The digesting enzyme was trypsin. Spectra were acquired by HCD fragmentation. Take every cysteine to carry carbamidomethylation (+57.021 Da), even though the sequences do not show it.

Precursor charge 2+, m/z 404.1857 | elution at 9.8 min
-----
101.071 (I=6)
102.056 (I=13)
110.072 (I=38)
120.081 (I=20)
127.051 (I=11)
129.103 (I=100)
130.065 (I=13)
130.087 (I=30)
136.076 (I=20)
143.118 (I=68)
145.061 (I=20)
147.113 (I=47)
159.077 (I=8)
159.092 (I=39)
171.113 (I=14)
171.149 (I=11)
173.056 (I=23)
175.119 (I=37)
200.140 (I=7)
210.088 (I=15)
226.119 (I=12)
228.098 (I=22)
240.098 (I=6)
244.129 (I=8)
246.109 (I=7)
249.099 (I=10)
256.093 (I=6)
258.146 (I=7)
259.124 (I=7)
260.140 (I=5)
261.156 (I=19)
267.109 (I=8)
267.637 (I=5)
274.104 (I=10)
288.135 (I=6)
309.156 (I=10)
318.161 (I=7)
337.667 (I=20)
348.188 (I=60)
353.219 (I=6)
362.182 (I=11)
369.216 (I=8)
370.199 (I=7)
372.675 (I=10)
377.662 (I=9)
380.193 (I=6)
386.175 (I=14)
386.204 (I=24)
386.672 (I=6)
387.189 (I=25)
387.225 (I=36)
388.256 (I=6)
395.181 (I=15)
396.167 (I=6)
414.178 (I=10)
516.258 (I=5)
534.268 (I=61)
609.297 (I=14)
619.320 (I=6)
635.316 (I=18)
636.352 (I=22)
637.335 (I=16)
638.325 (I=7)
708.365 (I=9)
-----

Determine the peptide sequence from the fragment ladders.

Neutral precursor mass: 806.357 Da, from m/z 404.1857 at charge 2+.

For the y series, read from the C-terminus and start from water plus a proton (19.018):
y1 147.113: +128.095 = K
y2 261.156: +114.043 = N
y3 348.188: +87.032 = S
y4 534.268: +186.080 = W
y5 635.316: +101.048 = T
From the end of the y ladder to the whole peptide (MH+): 172.05 = a gap consistent with D + G

Start at 1.007 (a proton) and follow the b series from the N-terminus:
b2 173.056: +172.049 = a gap consistent with D + G
b3 274.104: +101.048 = T

Combined: [172.049]TWSNK. These steps give only the mass of each gap.

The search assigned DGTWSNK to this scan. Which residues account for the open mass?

172.049: DG, 172.048 by calculation
Its calculated mass is 806.356 Da, and the precursor gives 806.357.

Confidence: near certain
Identified fragments: 129.10 = y1-H2O, 130.09 = y1-NH3, 145.06 = a2, 147.11 = y1, 159.09 = immonium W, 173.06 = b2, 244.13 = y2-NH3, 246.11 = a3, 256.09 = b3-H2O, 259.12 = y4-NH3^2, 261.16 = y2, 267.64 = y4^2, 274.10 = b3, 309.16 = y5-H2O^2, 318.16 = y5^2, 337.67 = y6-H2O^2, 348.19 = y3, 395.18 = prec-H2O^2, 516.26 = y4-H2O, 534.27 = y4, 635.32 = y5